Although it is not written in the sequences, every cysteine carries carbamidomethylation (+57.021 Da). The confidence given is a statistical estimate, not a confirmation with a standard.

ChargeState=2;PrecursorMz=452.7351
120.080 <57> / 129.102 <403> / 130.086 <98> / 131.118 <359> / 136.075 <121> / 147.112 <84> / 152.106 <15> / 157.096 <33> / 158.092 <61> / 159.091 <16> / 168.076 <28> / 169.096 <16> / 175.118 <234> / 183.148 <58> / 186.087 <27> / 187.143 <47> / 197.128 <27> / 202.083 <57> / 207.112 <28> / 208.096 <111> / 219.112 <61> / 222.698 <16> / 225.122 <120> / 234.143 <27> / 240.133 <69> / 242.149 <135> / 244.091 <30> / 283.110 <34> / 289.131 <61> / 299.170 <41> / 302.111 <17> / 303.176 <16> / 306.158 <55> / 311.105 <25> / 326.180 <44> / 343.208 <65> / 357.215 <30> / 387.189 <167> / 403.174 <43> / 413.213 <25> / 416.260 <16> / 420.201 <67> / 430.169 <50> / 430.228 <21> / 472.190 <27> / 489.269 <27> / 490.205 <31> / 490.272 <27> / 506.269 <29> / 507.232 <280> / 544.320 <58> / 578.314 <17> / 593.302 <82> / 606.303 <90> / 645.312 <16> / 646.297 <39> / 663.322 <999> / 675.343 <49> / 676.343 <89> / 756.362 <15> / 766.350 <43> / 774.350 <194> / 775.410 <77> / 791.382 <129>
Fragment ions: 175.12 (y(1)+), 306.16 (y(2)+), 420.20 (y(3)+), 507.23 (y(4)+), 606.30 (y(5)+), 663.32 (y(6)+), 791.38 (y(7)+), 242.15 (b(2)+), 299.17 (b(3)+), 158.09 (y(1)-NH3+), 289.13 (y(2)-NH3+), 403.17 (y(3)-NH3+), 490.21 (y(4)-NH3+), 645.31 (y(6)-H2O+), 646.30 (y(6)-NH3+), 774.35 (y(7)-NH3+), 387.19 (y(7)-H2O++), 225.12 (b(2)-NH3+), 129.10 (internal GV-CO), 157.10 (internal GV), 186.09 (internal QG), 202.08 (internal SN)
Proposed peptide: LQGVSNMR
ID confidence: 99%
Mods: none
Formula: C36H65N13O12S
Theoretical neutral mass: 903.4596 Da
Precursor error: -4.4 ppm
Bond coverage: 7 of 7
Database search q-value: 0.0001
From protein: Rapamycin-insensitive companion of mTOR (Rictor, Q6QI06)
Location: 48-55
Taxon: Mus musculus
Precursor neutral mass: 903.456 Da
Order taken from the database: none

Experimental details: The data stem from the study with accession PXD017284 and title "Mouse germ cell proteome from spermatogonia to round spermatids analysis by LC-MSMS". The sample analysed here came from Mus musculus. Experimental condition: material: male germ cells; fraction: fraction 3. Digestion: trypsin. Spectra were recorded on Q Exactive HF using HCD fragmentation.